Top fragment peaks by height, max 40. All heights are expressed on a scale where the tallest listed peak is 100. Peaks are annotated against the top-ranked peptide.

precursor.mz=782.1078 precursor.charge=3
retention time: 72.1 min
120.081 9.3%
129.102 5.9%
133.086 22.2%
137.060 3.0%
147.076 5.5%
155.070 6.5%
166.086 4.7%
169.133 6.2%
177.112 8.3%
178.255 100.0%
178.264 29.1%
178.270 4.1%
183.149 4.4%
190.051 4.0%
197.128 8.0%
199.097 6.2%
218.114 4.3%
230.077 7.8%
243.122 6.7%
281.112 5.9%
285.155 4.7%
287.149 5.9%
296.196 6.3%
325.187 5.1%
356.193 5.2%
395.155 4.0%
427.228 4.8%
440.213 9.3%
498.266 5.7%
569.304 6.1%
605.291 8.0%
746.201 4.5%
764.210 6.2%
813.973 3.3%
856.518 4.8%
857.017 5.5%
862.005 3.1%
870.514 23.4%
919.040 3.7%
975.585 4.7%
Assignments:
- 870.514: b15^2
- 120.081: imm F
- 440.213: internal PIND
- 197.128: b2
- 605.291: y5
- 296.196: b3
- 169.133: a2
- 281.112: y2
- 325.187: internal PIN
- 166.086: y1
- 975.585: b17^2
- 395.155: y3
- 919.040: b16^2
- 813.973: b14^2
- 862.005: b15-NH3^2
Leading candidate: PVVIKNKTWKFVEGLPINDF (prob. 0.90)
Mods: none
Mass error: +1.1 ppm
Intensity explained: 28%
Cleavages seen: 8 of 19
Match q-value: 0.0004
Source protein: Malate dehydrogenase, cytoplasmic (MDH1, P40925)
Location: 289-308
Protein's organism: Homo sapiens
Precursor neutral mass: 2343.302 Da
Order taken from the database: P1-V2, I4-G14

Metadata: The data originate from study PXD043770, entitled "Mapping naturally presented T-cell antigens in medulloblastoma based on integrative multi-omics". The material is from Homo sapiens. Experimental condition: material: brain tumor tissue; clinical group: medulloblastoma; extract: HLA class II immunoprecipitation (Tü39 and L243). Prep note: protease digestion skipped. Data were collected with HCD fragmentation on Orbitrap Fusion Lumos.